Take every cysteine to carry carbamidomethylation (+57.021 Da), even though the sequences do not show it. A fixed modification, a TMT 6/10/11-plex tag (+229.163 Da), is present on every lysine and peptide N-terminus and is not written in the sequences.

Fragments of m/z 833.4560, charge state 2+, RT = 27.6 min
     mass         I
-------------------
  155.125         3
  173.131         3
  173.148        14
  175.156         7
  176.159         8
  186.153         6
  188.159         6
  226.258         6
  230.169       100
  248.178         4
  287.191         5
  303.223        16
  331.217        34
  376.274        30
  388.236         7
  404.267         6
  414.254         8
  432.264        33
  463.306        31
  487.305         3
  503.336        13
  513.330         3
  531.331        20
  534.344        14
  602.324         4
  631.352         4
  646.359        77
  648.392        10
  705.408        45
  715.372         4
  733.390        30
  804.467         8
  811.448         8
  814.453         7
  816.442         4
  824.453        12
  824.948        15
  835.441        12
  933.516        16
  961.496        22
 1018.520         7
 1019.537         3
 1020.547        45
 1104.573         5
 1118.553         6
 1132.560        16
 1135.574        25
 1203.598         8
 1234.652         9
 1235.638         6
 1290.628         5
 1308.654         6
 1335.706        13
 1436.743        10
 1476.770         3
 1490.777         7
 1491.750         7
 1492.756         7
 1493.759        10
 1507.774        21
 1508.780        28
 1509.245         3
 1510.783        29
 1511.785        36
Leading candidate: TTVDSVEGNASK
Probability: 99%
Formula: C64[13C]8H122N16[15N]2O26
Calculated mass: 1664.8987 Da
Precursor neutral mass: 1664.897 Da
Stretches of unproven order: V6-E7
Ions assigned: whole tag at 230.169, b4 at 646.359, y5 at 705.408, y8 at 1020.547, b1 at 331.217, b2 at 432.264, y2 at 463.306, b5 at 733.390, y1 at 376.274, y9 at 1135.574, b7 at 961.496, b3 at 531.331, b9 at 1132.560, a1 at 303.223, y7 at 933.516, precursor-NH3++ at 824.948, y3 at 534.344, a3 at 503.336, precursor-H2O++ at 824.453, y10 at 1234.652, b2-H2O at 414.254, b10 at 1203.598, b8 at 1018.520, b6-H2O at 814.453, a2 at 404.267, y9-NH3 at 1118.553, a9 at 1104.573, b11 at 1290.628, y4-NH3 at 631.352, y6-H2O at 816.442, b5-H2O at 715.372

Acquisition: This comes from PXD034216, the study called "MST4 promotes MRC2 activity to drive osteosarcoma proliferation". Organism(s): Homo sapiens. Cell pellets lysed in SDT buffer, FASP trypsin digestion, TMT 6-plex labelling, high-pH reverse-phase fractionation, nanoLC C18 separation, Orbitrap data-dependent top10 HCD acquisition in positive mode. Digest: trypsin. Which instrument and fragmentation? Orbitrap Fusion and HCD.